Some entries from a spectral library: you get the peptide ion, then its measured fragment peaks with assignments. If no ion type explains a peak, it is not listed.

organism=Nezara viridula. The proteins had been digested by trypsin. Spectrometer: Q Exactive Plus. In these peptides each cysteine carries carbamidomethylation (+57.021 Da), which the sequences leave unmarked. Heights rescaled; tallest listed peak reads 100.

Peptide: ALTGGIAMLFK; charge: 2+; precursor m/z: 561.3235
<peak mz="86.097" i="87"/> = Imm-L/I,
<peak mz="120.081" i="54"/> = Imm-F,
<peak mz="129.102" i="7"/> = y(1)-H2O,
<peak mz="130.086" i="4"/> = y(1)-NH3,
<peak mz="131.081" i="2"/> = internal-TG-CO,
<peak mz="147.113" i="10"/> = y(1),
<peak mz="157.133" i="100"/> = a(2),
<peak mz="159.076" i="10"/> = internal-TG,
<peak mz="185.128" i="44"/> = b(2),
<peak mz="187.144" i="2"/> = internal-LT-CO,
<peak mz="198.088" i="2"/> = internal-TGG-H2O,
<peak mz="215.138" i="4"/> = internal-LT,
<peak mz="216.098" i="8"/> = internal-TGG,
<peak mz="286.175" i="6"/> = b(3),
<peak mz="294.180" i="14"/> = y(2),
<peak mz="316.168" i="2"/> = internal-IAM,
<peak mz="325.186" i="2"/> = b(4)-H2O,
<peak mz="329.181" i="2"/> = internal-LTGG,
<peak mz="382.208" i="4"/> = b(5)-H2O,
<peak mz="400.218" i="5"/> = b(5),
<peak mz="407.265" i="11"/> = y(3),
<peak mz="460.256" i="8"/> = y(9)-H2O++,
<peak mz="469.266" i="2"/> = y(9)++,
<peak mz="495.289" i="2"/> = b(6)-H2O,
<peak mz="516.797" i="8"/> = y(10)-H2O++,
<peak mz="538.305" i="7"/> = y(4),
<peak mz="552.312" i="8"/> = precursor-H2O++,
<peak mz="609.343" i="22"/> = y(5),
<peak mz="697.368" i="2"/> = b(8)-H2O,
<peak mz="722.425" i="6"/> = y(6),
<peak mz="779.447" i="18"/> = y(7),
<peak mz="836.470" i="31"/> = y(8),
<peak mz="937.516" i="50"/> = y(9)
Est. probability: 99%

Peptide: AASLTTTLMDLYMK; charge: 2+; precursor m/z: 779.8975
<peak mz="115.086" i="46"/> = a(2),
<peak mz="129.102" i="24"/> = y(1)-H2O,
<peak mz="143.081" i="23"/> = b(2),
<peak mz="147.112" i="56"/> = y(1),
<peak mz="212.102" i="66"/> = b(3)-H2O,
<peak mz="230.113" i="74"/> = b(3),
<peak mz="278.151" i="13"/> = y(2),
<peak mz="325.185" i="15"/> = b(4)-H2O,
<peak mz="441.216" i="45"/> = y(3),
<peak mz="444.244" i="22"/> = b(5),
<peak mz="554.297" i="29"/> = y(4),
<peak mz="669.327" i="22"/> = y(5),
<peak mz="800.368" i="72"/> = y(6),
<peak mz="913.450" i="24"/> = y(7),
<peak mz="1014.496" i="27"/> = y(8),
<peak mz="1115.548" i="100"/> = y(9),
<peak mz="1216.595" i="91"/> = y(10),
<peak mz="1416.709" i="16"/> = y(12)
Est. probability: 99%

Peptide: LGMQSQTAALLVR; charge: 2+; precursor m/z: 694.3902
<peak mz="101.071" i="13"/> = Imm-Q,
<peak mz="104.053" i="40"/> = Imm-M,
<peak mz="161.074" i="6"/> = internal-GM-CO,
<peak mz="171.112" i="7"/> = b(2),
<peak mz="175.119" i="25"/> = y(1),
<peak mz="189.069" i="5"/> = internal-GM,
<peak mz="260.106" i="22"/> = internal-MQ,
<peak mz="274.187" i="13"/> = y(2),
<peak mz="302.153" i="10"/> = b(3),
<peak mz="317.125" i="9"/> = internal-GMQ,
<peak mz="387.271" i="21"/> = y(3),
<peak mz="430.213" i="10"/> = b(4),
<peak mz="500.353" i="14"/> = y(4),
<peak mz="534.812" i="18"/> = y(10)-H2O++,
<peak mz="571.393" i="23"/> = y(5),
<peak mz="642.428" i="37"/> = y(6),
<peak mz="685.381" i="8"/> = precursor-H2O++,
<peak mz="743.475" i="56"/> = y(7),
<peak mz="854.510" i="5"/> = y(8)-NH3,
<peak mz="871.534" i="35"/> = y(8),
<peak mz="940.552" i="8"/> = y(9)-H2O,
<peak mz="941.545" i="8"/> = y(9)-NH3,
<peak mz="958.566" i="100"/> = y(9),
<peak mz="1069.596" i="11"/> = y(10)-NH3,
<peak mz="1086.629" i="25"/> = y(10),
<peak mz="1274.681" i="8"/> = y(12)
Est. probability: 99%

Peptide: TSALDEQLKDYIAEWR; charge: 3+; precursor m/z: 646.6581
<peak mz="136.075" i="16"/> = Imm-Y,
<peak mz="157.133" i="9"/> = internal-AL-CO,
<peak mz="159.091" i="5"/> = Imm-W,
<peak mz="161.092" i="54"/> = a(2),
<peak mz="171.076" i="39"/> = b(2)-H2O,
<peak mz="175.118" i="12"/> = y(1),
<peak mz="185.128" i="4"/> = internal-AL,
<peak mz="189.087" i="39"/> = b(2),
<peak mz="217.082" i="3"/> = internal-DE-CO,
<peak mz="242.113" i="44"/> = b(3)-H2O,
<peak mz="242.151" i="3"/> = internal-QL,
<peak mz="245.076" i="11"/> = internal-DE,
<peak mz="260.124" i="18"/> = b(3),
<peak mz="300.155" i="5"/> = internal-ALD,
<peak mz="344.171" i="3"/> = y(2)-NH3,
<peak mz="361.197" i="49"/> = y(2),
<peak mz="373.134" i="11"/> = internal-DEQ,
<peak mz="486.217" i="11"/> = internal-LDEQ,
<peak mz="490.240" i="9"/> = y(3),
<peak mz="540.774" i="4"/> = y(8)++,
<peak mz="561.277" i="54"/> = y(4),
<peak mz="652.339" i="8"/> = y(10)-H2O++,
<peak mz="661.352" i="3"/> = y(10)++,
<peak mz="674.362" i="24"/> = y(5),
<peak mz="716.860" i="10"/> = y(11)-H2O++,
<peak mz="725.868" i="26"/> = y(11)++,
<peak mz="774.871" i="3"/> = y(12)-NH3++,
<peak mz="783.380" i="48"/> = y(12)++,
<peak mz="837.428" i="21"/> = y(6),
<peak mz="839.923" i="45"/> = y(13)++,
<peak mz="875.442" i="100"/> = y(14)++,
<peak mz="909.962" i="4"/> = y(15)-H2O++,
<peak mz="918.959" i="35"/> = y(15)++,
<peak mz="952.451" i="51"/> = y(7),
<peak mz="1080.539" i="34"/> = y(8),
<peak mz="1101.534" i="4"/> = b(10),
<peak mz="1193.633" i="19"/> = y(9),
<peak mz="1321.693" i="4"/> = y(10)
Est. probability: 99%

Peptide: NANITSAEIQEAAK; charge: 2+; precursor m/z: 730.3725
<peak mz="101.071" i="5"/> = Imm-Q,
<peak mz="129.102" i="6"/> = y(1)-H2O,
<peak mz="130.086" i="2"/> = y(1)-NH3,
<peak mz="147.113" i="9"/> = y(1),
<peak mz="158.092" i="20"/> = a(2),
<peak mz="169.060" i="5"/> = b(2)-NH3,
<peak mz="186.087" i="64"/> = b(2),
<peak mz="200.139" i="18"/> = y(2)-H2O,
<peak mz="218.148" i="4"/> = y(2),
<peak mz="228.134" i="8"/> = internal-NI,
<peak mz="242.149" i="4"/> = internal-IQ,
<peak mz="258.108" i="4"/> = internal-QE,
<peak mz="272.135" i="8"/> = a(3),
<peak mz="282.118" i="3"/> = b(3)-H2O,
<peak mz="283.103" i="10"/> = b(3)-NH3,
<peak mz="289.185" i="6"/> = y(3),
<peak mz="300.130" i="42"/> = b(3),
<peak mz="329.181" i="2"/> = internal-NIT,
<peak mz="371.193" i="2"/> = internal-EIQ,
<peak mz="373.208" i="16"/> = internal-ITSA,
<peak mz="385.219" i="8"/> = a(4),
<peak mz="396.187" i="2"/> = b(4)-NH3,
<peak mz="413.213" i="16"/> = b(4),
<peak mz="418.228" i="6"/> = y(4),
<peak mz="497.234" i="4"/> = b(5)-NH3,
<peak mz="514.259" i="5"/> = b(5),
<peak mz="528.273" i="2"/> = y(5)-H2O,
<peak mz="529.261" i="2"/> = y(5)-NH3,
<peak mz="546.287" i="8"/> = y(5),
<peak mz="601.290" i="2"/> = b(6),
<peak mz="659.374" i="13"/> = y(6),
<peak mz="721.860" i="4"/> = precursor-NH3++,
<peak mz="788.419" i="16"/> = y(7),
<peak mz="859.451" i="20"/> = y(8),
<peak mz="946.481" i="45"/> = y(9),
<peak mz="1029.523" i="2"/> = y(10)-H2O,
<peak mz="1047.530" i="100"/> = y(10),
<peak mz="1160.615" i="19"/> = y(11),
<peak mz="1274.660" i="12"/> = y(12)
Est. probability: 99%

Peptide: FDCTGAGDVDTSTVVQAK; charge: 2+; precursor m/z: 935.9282
<peak mz="129.102" i="4"/> = y(1)-H2O,
<peak mz="130.086" i="4"/> = y(1)-NH3,
<peak mz="133.043" i="27"/> = Imm-C(cam),
<peak mz="147.112" i="12"/> = y(1),
<peak mz="218.150" i="24"/> = y(2),
<peak mz="228.134" i="3"/> = internal-VQ,
<peak mz="234.090" i="5"/> = internal-CT-CO,
<peak mz="235.107" i="9"/> = a(2),
<peak mz="262.085" i="10"/> = internal-CT,
<peak mz="263.103" i="25"/> = b(2),
<peak mz="276.064" i="4"/> = internal-DC,
<peak mz="299.168" i="3"/> = internal-VQA,
<peak mz="319.106" i="7"/> = internal-CTG,
<peak mz="328.198" i="15"/> = y(3)-H2O,
<peak mz="329.181" i="13"/> = y(3)-NH3,
<peak mz="346.208" i="34"/> = y(3),
<peak mz="390.144" i="11"/> = internal-CTGA,
<peak mz="395.137" i="7"/> = a(3),
<peak mz="423.133" i="28"/> = b(3),
<peak mz="445.276" i="54"/> = y(4),
<peak mz="524.178" i="8"/> = b(4),
<peak mz="544.343" i="11"/> = y(5),
<peak mz="581.202" i="9"/> = b(5),
<peak mz="624.240" i="3"/> = a(6),
<peak mz="634.225" i="4"/> = b(6)-H2O,
<peak mz="645.392" i="16"/> = y(6),
<peak mz="652.238" i="16"/> = b(6),
<peak mz="732.425" i="20"/> = y(7),
<peak mz="795.871" i="3"/> = y(16)-H2O++,
<peak mz="824.282" i="4"/> = b(8),
<peak mz="833.471" i="29"/> = y(8),
<peak mz="926.925" i="3"/> = precursor-H2O++,
<peak mz="927.430" i="4"/> = precursor-H2O++ iso1,
<peak mz="948.499" i="59"/> = y(9),
<peak mz="1047.566" i="35"/> = y(10),
<peak mz="1162.598" i="26"/> = y(11),
<peak mz="1219.614" i="100"/> = y(12),
<peak mz="1290.651" i="32"/> = y(13),
<peak mz="1347.675" i="74"/> = y(14),
<peak mz="1448.717" i="32"/> = y(15)
Est. probability: 99%